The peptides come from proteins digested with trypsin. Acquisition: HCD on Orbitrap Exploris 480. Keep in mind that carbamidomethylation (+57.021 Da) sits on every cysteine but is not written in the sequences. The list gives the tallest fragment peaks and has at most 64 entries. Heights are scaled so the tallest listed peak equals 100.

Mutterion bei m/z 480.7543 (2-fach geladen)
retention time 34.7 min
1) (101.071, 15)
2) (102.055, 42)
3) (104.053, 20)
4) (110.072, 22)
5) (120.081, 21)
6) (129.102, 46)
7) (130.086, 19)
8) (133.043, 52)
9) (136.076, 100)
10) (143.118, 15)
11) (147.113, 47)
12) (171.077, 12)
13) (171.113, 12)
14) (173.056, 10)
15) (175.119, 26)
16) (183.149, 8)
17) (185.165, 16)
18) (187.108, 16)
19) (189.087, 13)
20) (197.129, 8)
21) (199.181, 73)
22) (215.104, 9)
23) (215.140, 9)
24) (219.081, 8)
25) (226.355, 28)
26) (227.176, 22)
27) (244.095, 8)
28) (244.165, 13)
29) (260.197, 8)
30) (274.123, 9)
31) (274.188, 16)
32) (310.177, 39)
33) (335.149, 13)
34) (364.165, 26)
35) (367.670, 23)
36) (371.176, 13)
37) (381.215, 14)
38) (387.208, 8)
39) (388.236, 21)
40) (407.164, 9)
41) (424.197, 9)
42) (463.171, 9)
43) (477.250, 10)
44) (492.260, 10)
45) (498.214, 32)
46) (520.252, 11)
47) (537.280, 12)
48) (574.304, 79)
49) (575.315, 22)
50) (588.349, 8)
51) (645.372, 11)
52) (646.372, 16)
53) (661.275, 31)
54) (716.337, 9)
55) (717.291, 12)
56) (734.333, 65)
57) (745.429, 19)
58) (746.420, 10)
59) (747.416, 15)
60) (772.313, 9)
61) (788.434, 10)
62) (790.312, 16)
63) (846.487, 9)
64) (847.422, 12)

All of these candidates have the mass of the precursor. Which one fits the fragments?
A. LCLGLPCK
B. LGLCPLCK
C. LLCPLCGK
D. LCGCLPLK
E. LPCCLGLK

C, that is, LLCPLCGK. b and y ions that find a matching peak: 5 for A, 3 for B, 9 for C, 4 for D and 4 for E.

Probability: 99%
Explained peaks: 129.102 is y1-H2O; 130.086 is y1-NH3; 133.043 is immonium C(cam); 147.113 is y1; 187.108 is y2-NH3; 199.181 is a2; 227.176 is b2; 364.165 is y3; 367.670 is y6++; 371.176 is int(LCP); 387.208 is b3; 477.250 is y4; 574.304 is y5; 734.333 is y6; 847.422 is y7